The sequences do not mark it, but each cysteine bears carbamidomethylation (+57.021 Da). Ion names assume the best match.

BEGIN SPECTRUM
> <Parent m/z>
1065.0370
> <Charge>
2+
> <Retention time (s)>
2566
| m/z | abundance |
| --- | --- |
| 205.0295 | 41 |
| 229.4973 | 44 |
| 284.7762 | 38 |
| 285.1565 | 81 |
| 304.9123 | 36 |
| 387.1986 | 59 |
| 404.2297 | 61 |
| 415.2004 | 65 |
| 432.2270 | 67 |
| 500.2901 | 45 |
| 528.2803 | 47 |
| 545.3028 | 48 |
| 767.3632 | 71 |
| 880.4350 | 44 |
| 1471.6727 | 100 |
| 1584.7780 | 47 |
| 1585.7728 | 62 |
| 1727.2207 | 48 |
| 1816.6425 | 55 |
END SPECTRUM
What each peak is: 767.3632 (y6); 880.4350 (y7 +L); 1471.6727 (y12); 1584.7780 (y13 +I); 285.1565 (b3 +LGN); 432.2270 (b4 +F); 545.3028 (b5 +L); 415.2004 (b4-NH3); 528.2803 (b5-NH3); 404.2297 (a4); 1585.7728 (y13 isotope)
ID: LGNFLINSNEFLNTFEEK
Chance of being right: 0.90
PTMs: none | Elemental formula: C97H145N23O31 | Mass error: +5.5 ppm | Explained intensity: 65% | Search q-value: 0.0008 | Residues whose order the peaks leave open: L1-N3, N7-F11, N13-K18

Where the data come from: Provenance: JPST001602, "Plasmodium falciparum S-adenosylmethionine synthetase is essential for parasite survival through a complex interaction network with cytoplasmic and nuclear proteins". The sample: organism: Plasmodium falciparum; strain: NF54; extract: streptavidin pull-down of biotinylated proteins; method: nanoLC-MS/MS Orbitrap Exploris 480 DDA positive mode. Digest: trypsin. The fragments were produced by HCD.